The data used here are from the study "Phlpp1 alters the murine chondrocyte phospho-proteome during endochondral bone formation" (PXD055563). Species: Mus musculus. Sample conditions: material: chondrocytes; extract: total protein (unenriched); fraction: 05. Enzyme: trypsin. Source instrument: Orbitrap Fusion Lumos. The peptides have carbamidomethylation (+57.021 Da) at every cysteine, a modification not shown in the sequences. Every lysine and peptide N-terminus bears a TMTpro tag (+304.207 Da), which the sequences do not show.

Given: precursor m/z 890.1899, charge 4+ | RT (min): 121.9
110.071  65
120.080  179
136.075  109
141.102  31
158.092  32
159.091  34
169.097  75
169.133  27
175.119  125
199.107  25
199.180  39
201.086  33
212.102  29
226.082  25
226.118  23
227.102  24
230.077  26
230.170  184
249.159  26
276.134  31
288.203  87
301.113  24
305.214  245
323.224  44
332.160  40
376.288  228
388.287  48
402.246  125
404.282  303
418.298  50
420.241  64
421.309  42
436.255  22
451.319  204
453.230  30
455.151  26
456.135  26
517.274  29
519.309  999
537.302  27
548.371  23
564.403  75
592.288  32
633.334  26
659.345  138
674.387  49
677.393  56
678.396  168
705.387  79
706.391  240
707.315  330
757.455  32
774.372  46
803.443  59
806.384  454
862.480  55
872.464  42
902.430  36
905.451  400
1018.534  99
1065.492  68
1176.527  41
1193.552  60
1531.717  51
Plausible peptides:
1) DGDDVVIIGLFQGDGDPAYLQYQDAAN(+0.98)NLR	0.95
Calculated mass: 3556.7283 Da
Share of listed intensity explained: 43%
Bond coverage: 15 of 29
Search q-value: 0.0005
From protein: Protein disulfide-isomerase A4 (Pdia4, P08003)
Protein positions: 295-324
Taxon: Mus musculus
Order not fixed by the main ion series: G2-D3, I8-L20
Matched peaks: 175.119 = y1 +R, 288.203 = y2 +L, 402.246 = y3 +N, 517.274 = y4 +N(+0.98), 659.345 = y6 +AA, 774.372 = y7 +D, 902.430 = y8 +Q, 1065.492 = y9 +Y, 1193.552 = y10 +Q, 420.241 = b1 +D, 592.288 = b3 +GD, 707.315 = b4 +D, 806.384 = b5 +V, 905.451 = b6 +V, 1018.534 = b7 +I, 158.092 = y1-NH3, 1176.527 = y10-NH3, 230.077 = internal GDG, 301.113 = internal QGD, 332.160 = internal PAY, 120.080 = imm F, 136.075 = imm Y, 305.214 = cleaved tag